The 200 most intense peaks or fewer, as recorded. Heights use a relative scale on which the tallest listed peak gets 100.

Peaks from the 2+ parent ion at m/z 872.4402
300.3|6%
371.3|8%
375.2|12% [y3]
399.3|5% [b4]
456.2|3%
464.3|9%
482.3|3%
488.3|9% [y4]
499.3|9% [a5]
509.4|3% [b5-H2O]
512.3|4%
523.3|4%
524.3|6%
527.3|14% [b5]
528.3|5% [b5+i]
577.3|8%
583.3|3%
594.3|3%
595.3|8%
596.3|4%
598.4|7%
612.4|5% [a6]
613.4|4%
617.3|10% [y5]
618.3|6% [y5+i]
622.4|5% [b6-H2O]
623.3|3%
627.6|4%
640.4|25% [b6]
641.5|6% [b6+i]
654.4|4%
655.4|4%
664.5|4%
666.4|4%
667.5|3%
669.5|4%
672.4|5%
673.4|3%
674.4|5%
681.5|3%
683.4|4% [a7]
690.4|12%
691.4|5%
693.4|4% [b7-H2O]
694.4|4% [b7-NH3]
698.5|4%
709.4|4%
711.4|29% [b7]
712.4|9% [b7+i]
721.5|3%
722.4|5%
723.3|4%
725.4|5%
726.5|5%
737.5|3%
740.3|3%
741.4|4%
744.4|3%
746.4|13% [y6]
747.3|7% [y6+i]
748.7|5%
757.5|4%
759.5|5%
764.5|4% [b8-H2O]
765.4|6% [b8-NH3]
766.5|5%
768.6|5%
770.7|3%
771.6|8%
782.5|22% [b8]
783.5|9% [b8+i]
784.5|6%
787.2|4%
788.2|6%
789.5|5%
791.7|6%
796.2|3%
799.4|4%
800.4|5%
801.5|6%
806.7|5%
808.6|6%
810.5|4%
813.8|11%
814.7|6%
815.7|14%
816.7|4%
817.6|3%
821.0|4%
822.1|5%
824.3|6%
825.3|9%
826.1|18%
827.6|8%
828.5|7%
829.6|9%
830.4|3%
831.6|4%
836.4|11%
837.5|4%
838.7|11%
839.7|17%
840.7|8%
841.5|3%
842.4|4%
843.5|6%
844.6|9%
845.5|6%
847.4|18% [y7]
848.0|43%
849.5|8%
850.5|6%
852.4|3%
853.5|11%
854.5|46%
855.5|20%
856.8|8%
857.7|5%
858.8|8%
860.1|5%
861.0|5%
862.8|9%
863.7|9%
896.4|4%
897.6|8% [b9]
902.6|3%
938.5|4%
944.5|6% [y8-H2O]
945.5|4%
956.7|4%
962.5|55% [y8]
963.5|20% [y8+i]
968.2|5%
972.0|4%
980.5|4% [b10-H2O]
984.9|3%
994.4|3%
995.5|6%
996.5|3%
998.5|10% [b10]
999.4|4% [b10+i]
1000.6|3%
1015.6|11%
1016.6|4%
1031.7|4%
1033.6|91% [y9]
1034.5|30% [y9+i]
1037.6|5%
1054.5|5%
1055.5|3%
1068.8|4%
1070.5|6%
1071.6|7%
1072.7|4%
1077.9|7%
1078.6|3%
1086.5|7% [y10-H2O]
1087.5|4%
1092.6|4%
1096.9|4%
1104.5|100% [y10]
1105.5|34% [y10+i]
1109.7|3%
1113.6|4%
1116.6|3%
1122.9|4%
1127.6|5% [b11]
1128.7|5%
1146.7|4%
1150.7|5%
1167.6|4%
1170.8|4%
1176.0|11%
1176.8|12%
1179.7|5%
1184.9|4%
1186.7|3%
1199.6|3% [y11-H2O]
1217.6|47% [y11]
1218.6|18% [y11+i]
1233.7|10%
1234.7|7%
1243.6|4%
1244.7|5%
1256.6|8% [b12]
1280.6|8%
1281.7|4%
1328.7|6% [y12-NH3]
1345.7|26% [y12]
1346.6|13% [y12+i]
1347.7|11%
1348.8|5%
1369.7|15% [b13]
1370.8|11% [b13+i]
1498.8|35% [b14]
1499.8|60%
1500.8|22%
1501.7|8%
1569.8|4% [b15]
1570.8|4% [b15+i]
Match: LADVQLAADTEEIEAR, 99%
Modified residues: none; Precursor mass error: -1.6 ppm; Backbone bonds with an ion: 12 of 15; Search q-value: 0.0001; From protein: Uncharacterized protein (CHLRE_12g493550v5, A0A2K3D1T8); Protein's organism: Chlamydomonas reinhardtii

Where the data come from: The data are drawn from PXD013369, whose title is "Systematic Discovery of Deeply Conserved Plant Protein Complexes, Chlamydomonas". Sample: Chlamydomonas reinhardtii. Enzyme used for proteolysis: trypsin. Fragment ions were generated by CID. MS2 resolution: low (0.5 m/z tolerance).